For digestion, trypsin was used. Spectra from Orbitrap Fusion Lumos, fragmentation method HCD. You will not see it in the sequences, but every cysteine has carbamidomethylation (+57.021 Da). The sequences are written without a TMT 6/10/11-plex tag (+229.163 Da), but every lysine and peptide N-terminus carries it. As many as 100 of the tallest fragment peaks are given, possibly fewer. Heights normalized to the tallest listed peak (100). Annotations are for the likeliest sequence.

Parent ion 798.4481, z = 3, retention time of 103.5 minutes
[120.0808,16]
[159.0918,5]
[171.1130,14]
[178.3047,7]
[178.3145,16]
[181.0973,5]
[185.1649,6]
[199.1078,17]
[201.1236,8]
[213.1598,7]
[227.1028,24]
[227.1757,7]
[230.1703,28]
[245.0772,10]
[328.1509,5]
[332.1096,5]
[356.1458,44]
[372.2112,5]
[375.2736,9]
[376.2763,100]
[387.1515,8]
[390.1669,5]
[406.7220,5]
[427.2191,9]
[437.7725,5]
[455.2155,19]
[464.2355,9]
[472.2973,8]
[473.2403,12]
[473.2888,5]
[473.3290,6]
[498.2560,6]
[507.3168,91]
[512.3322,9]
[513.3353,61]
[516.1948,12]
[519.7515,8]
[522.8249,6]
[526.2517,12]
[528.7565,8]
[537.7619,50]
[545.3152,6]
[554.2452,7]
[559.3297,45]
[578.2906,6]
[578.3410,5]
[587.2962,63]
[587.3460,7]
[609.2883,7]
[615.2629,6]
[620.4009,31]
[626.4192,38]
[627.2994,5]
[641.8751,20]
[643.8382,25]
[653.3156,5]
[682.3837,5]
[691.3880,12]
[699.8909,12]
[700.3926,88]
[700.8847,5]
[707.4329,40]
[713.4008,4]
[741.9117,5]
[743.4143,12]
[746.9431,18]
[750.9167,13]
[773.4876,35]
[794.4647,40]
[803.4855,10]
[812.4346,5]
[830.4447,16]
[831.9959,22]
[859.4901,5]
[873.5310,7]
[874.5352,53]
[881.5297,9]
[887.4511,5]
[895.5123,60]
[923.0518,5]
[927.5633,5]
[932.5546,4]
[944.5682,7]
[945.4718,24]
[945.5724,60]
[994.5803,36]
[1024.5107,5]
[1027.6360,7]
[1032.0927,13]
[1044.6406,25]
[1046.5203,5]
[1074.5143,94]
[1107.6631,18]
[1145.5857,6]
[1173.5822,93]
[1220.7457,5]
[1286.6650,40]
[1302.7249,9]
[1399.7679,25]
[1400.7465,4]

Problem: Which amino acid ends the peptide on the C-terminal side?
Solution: Lysine, written K.

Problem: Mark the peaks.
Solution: y(1) +K at 376.2763, y(2) +M at 507.3168, y(3) +L at 620.4009, y(4) +S at 707.4329, y(5) +S at 794.4647, y(6) +T at 895.5123, y(7) +V at 994.5803, y(8) +I at 1107.6631, y(9) +I at 1220.7457, b(2) +EL at 472.2973, b(3) +S at 559.3297, b(5) +PS at 743.4143, b(6) +S at 830.4447, b(7) +D at 945.4718, b(8) +E at 1074.5143, b(9) +V at 1173.5822, b(10) +I at 1286.6650, b(6)-H2O at 812.4346, a(8) at 1046.5203, a(9) at 1145.5857, int VI-CO at 185.1649, int LS at 201.1236, int VI at 213.1598, int II at 227.1757, int DE at 245.0772, int SDE at 332.1096, int PSSD at 387.1515, int PSSDE at 516.1948, int PSSDEV at 615.2629, whole tag at 230.1703

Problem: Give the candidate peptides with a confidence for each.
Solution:
1. ELSPSSDEVIIVTSSLMK, probability 0.99